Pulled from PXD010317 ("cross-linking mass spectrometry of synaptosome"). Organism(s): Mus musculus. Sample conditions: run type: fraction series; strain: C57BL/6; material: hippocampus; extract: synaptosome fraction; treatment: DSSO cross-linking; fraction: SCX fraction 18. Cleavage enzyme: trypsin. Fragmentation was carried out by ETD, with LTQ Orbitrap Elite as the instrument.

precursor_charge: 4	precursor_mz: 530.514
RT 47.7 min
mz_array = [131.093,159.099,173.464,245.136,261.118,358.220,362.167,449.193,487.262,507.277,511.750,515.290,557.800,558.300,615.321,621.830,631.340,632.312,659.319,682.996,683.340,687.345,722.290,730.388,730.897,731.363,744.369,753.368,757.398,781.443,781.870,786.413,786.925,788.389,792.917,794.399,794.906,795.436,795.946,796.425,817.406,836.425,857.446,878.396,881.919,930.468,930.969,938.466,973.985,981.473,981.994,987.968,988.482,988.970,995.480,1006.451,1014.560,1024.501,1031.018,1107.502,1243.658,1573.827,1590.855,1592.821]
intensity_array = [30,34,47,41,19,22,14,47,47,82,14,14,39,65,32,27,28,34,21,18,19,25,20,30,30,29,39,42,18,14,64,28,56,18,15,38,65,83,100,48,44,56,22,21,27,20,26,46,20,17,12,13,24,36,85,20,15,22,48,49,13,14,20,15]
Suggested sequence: GADTSSADRQTRLEGAEINK
Chance of being right: 0.99
Other possibilities: none
Modified residues: none | Species: Mus musculus | Stretches of unproven order: G1-A2
Peak assignments:
- c19²⁺, 995.48
- z9²⁺, 507.28
- z5, 558.30
- c15²⁺, 781.87
- z15²⁺, 836.43
- c11, 1107.50
- c5, 449.19
- z4, 487.26
- c18²⁺, 938.47
- c16²⁺, 817.41
- c14²⁺, 753.37
- z2, 245.14
- z10²⁺, 557.80
- z7, 744.37
- c12²⁺, 632.31
- z6, 615.32
- z1, 131.09
- y6, 631.34
- c17²⁺, 881.92
- z11²⁺, 621.83
- z17²⁺ iso1, 930.97
- z8, 857.45
- z3, 358.22
- c9, 878.40
- z17²⁺, 930.47
- c10, 1006.45
- c8, 722.29
- c3, 261.12
- z13²⁺, 757.40
- z14²⁺, 792.92
- z9+H, 1014.56
- c4, 362.17
- z11+H, 1243.66
- z18²⁺, 987.97